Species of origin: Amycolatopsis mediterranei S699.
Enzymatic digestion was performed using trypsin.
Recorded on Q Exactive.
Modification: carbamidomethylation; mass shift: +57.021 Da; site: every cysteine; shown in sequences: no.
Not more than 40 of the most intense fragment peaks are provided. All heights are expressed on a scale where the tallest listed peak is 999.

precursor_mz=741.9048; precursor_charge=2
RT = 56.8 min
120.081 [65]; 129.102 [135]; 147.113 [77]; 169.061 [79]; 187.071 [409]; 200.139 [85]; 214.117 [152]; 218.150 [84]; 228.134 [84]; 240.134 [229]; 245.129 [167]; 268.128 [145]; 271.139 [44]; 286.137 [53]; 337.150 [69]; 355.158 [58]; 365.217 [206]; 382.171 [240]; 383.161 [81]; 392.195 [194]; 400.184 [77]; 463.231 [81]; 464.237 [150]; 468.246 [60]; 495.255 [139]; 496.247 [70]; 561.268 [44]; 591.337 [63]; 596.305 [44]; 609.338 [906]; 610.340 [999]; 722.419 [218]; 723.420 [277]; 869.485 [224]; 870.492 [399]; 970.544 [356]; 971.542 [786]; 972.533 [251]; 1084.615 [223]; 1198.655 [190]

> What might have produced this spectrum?
EGVNLTFLPFFAK, probability 0.99

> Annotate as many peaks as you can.
- 120.08: F immonium
- 129.10: y1-H2O
- 147.11: y1
- 169.06: b2-H2O
- 187.07: b2
- 200.14: y2-H2O
- 214.12: int(VN)
- 218.15: y2
- 228.13: int(NL)
- 245.13: int(PF)
- 268.13: b3-H2O
- 271.14: int(GVN)
- 286.14: b3
- 365.22: y3
- 382.17: b4-H2O
- 383.16: b4-NH3
- 392.20: int(PFF)
- 400.18: b4
- 463.23: int(PFFA)
- 495.26: b5-H2O
- 496.25: b5-NH3
- 596.31: b6-H2O
- 609.34: y5
- 722.42: y6
- 869.49: y7
- 970.54: y8

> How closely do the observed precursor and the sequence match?
The calculated m/z equals 741.9032; accordingly, the error equals +2.2 ppm.